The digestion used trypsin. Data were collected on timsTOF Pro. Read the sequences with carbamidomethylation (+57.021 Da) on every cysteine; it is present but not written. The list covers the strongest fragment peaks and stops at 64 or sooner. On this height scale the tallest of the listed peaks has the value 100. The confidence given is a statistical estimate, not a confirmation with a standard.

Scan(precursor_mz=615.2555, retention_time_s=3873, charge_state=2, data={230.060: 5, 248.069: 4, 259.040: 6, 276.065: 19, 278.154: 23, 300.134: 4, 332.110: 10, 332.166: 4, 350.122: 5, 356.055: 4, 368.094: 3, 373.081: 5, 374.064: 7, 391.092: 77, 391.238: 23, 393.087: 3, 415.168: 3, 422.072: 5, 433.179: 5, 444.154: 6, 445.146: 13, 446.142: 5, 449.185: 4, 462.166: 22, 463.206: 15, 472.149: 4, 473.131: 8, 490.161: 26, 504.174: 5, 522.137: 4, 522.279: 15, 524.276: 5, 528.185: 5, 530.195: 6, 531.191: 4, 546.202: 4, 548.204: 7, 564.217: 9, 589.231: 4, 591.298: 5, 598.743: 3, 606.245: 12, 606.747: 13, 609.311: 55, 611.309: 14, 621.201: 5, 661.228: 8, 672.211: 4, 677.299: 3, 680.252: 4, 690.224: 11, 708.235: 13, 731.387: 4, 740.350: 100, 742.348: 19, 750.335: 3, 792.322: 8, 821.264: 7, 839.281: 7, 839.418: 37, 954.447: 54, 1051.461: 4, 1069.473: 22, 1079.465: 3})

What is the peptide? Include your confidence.
CDDVMSMLMK, probability 0.99

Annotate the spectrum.
- a2, 248.069
- b2, 276.065
- y2, 278.154
- int(MSM-H2O), 332.110
- int(SML), 332.166
- int(MSM), 350.122
- b3-H2O, 373.081
- b3, 391.092
- y3, 391.238
- int(DVMS), 433.179
- a4, 462.166
- int(MSML), 463.206
- b4-H2O, 472.149
- b4, 490.161
- y4, 522.279
- y5-H2O, 591.298
- p-H2O^2, 606.245
- p-NH3^2, 606.747
- y5, 609.311
- b5, 621.201
- b6-H2O, 690.224
- b6, 708.235
- y6, 740.350
- b7-H2O, 821.264
- b7, 839.281
- y7, 839.418
- y8, 954.447
- y9-H2O, 1051.461
- y9, 1069.473

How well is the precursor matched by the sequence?
The computed m/z is 615.2553; the error is therefore +0.3 ppm.

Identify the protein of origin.
protein acetyllysine N-acetyltransferase (BJG266_LOCUS39229, A0A816CP83, Adineta steineri), residues 244 to 253 (shared; other genes: 3).

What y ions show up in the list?
y2, y3, y4, y5, y6, y7, y8 and y9.

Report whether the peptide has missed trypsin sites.
Count: 0.